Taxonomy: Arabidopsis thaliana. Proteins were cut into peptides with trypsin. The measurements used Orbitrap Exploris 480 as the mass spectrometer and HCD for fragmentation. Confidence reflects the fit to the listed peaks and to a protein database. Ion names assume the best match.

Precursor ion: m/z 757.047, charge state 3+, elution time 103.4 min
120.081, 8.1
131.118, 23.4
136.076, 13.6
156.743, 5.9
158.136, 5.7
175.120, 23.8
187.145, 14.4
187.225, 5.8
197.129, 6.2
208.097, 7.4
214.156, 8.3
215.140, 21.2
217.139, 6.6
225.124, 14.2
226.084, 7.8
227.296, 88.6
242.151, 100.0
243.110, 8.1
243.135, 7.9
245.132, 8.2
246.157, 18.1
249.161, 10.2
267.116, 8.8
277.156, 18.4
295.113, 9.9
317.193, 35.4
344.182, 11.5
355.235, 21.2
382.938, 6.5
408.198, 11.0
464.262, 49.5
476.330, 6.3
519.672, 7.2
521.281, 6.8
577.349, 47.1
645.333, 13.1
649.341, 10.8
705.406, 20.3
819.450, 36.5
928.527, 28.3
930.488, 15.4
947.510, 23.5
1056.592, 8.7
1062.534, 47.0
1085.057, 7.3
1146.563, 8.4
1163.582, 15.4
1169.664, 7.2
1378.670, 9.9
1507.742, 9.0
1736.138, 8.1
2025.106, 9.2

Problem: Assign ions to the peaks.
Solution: {"175.12": "y1", "246.16": "y2", "317.19": "y3", "464.26": "y4", "577.35": "y5", "705.41": "y6", "819.45": "y7", "947.51": "y8", "1062.53": "y9", "1163.58": "y10", "1378.67": "y12", "242.15": "b2", "355.24": "b3", "649.34": "b5", "930.49": "y8-NH3", "1146.56": "y10-NH3", "225.12": "b2-NH3", "214.16": "a2", "215.14": "internal-LE-CO", "217.14": "internal-ML-CO", "243.11": "internal-QN", "243.14": "internal-LE", "245.13": "internal-ML", "249.16": "internal-LY-CO", "267.12": "internal-YM-CO", "277.16": "internal-LY", "295.11": "internal-YM", "408.20": "internal-LYM", "521.28": "internal-LYML", "120.08": "Imm-F", "136.08": "Imm-Y"}

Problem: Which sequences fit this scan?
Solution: LQLYMLENTTDQNQLFAAR (99%)

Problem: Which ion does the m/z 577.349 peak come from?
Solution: The signal at m/z 577.349 is annotated y5: the last 5 residues (LFAAR), charge 1+.

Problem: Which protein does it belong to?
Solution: Putative RNA polymerase II subunit B1 CTD phosphatase RPAP2 homolog (At5g26760, F4K1B1), residues 17 to 35 (shared; other genes: 3).